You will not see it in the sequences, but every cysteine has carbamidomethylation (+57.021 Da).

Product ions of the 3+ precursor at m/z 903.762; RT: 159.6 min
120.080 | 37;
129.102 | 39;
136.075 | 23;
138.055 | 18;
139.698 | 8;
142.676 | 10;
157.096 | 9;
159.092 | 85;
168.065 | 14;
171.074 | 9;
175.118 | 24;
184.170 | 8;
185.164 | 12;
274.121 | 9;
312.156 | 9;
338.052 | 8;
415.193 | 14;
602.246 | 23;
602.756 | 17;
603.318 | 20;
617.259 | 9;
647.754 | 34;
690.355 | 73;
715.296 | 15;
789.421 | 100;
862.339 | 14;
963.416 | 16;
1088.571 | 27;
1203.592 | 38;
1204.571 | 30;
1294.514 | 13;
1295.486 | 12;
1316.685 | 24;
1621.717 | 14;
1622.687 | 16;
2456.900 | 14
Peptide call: (carb)-IFNHCFTGNCVIDWLVSNQSVR
Match probability: 85%
Elemental formula: C118H177N35O35S2
Matched peaks: 120.08 is F immonium; 129.10 is a(1); 157.10 is b(1); 159.09 is W immonium; 175.12 is y(1); 603.32 is y(5); 647.75 is b(10)²⁺; 690.36 is y(6); 715.30 is b(5); 789.42 is y(7); 963.42 is b(7); 1088.57 is y(9); 1203.59 is y(10); 1294.51 is b(10); 1316.69 is y(11); 1621.72 is b(13)

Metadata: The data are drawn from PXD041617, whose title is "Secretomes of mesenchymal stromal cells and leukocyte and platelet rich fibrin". This one is from Homo sapiens. Conditions of this sample: material: L-PRF conditioned medium; extract: conditioned medium, 3 kDa ultrafiltration. Proteins were digested with trypsin. Fragmentation was carried out by HCD, with LTQ Orbitrap Elite as the instrument.